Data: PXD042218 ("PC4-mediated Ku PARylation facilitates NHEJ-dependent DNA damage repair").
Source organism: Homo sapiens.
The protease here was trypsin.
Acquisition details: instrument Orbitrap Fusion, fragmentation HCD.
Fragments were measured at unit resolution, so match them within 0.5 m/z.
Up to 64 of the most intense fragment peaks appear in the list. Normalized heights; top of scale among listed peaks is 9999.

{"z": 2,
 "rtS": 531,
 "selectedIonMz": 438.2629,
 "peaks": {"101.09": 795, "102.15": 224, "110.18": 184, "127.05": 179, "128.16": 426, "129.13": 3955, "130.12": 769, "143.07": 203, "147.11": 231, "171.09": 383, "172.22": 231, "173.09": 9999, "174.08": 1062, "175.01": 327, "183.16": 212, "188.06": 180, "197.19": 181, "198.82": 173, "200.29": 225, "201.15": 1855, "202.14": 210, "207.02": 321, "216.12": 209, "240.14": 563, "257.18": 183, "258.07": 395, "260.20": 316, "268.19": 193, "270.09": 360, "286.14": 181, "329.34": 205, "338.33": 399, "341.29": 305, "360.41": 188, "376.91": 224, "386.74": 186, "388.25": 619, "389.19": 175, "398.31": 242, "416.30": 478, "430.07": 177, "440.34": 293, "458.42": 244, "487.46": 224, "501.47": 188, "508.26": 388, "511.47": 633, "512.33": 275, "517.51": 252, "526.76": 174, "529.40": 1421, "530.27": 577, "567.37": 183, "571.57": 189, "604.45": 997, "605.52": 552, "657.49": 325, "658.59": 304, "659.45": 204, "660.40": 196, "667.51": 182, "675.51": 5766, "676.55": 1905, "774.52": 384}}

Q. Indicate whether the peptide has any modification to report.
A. No, nothing to report.

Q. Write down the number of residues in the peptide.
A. The peptide is 8 residues long.

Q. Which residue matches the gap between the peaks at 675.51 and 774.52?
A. The residue matching the gap of 99.01 is valine (V), residue mass 99.07.

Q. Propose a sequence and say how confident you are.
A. TVASEKLK
ID confidence: 0.98

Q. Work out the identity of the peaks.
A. 129.13 = y1-H2O, 147.11 = y1, 173.09 = a2, 183.16 = b2-H2O, 201.15 = b2, 260.20 = y2, 341.29 = b4-H2O, 388.25 = y3, 389.19 = y3 isotope, 517.51 = y4, 604.45 = y5, 657.49 = y6-H2O, 675.51 = y6, 676.55 = y6 isotope, 774.52 = y7